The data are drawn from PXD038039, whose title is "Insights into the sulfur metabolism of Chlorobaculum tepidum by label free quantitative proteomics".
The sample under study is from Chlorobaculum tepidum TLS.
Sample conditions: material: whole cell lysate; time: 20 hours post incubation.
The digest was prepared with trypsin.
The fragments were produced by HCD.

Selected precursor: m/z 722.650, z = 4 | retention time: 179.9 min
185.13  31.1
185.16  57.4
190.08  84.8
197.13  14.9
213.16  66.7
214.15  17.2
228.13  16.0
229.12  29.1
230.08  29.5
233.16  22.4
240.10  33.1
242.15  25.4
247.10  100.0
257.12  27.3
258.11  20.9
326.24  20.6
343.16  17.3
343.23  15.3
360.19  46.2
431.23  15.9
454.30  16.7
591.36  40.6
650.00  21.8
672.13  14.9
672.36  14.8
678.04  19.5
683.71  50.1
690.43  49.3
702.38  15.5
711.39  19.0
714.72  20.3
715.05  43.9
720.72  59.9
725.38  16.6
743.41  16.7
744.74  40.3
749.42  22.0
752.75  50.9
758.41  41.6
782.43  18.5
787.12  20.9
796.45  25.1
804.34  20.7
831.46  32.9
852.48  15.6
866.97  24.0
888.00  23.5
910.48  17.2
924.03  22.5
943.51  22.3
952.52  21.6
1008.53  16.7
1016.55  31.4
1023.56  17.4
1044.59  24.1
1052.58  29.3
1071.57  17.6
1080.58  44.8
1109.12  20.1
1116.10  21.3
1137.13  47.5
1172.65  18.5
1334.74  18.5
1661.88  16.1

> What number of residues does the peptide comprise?
27 residues.

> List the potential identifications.
VLLQHVGFRPADKEALEQQILAALGGN
Estimated probability: 0.99
Next best: none

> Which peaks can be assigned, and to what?
190.08: y2 | 247.10: y3 | 360.19: y4 | 431.23: y5 | 213.16: b2 | 326.24: b3 | 454.30: b4 | 591.36: b5 | 690.43: b6 | 831.46: b15++ | 888.00: b16++ | 952.52: b17++ | 1016.55: b18++ | 678.04: b18+++ | 1080.58: b19++ | 720.72: b19+++ | 1137.13: b20++ | 758.41: b20+++ | 230.08: y3-NH3 | 343.16: y4-NH3 | 910.48: y18-H2O++ | 943.51: b17-H2O++ | 1071.57: b19-H2O++ | 185.16: a2 | 185.13: AL internal | 214.15: LQ-CO internal | 228.13: LGG internal | 240.10: EQ-H2O internal | 242.15: LQ internal | 257.12: QQ internal | 258.11: EQ internal

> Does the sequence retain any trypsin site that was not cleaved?
1: after K13.

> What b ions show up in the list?
b2, b3, b4, b5, b6, b15, b16, b17, b18, b19 and b20.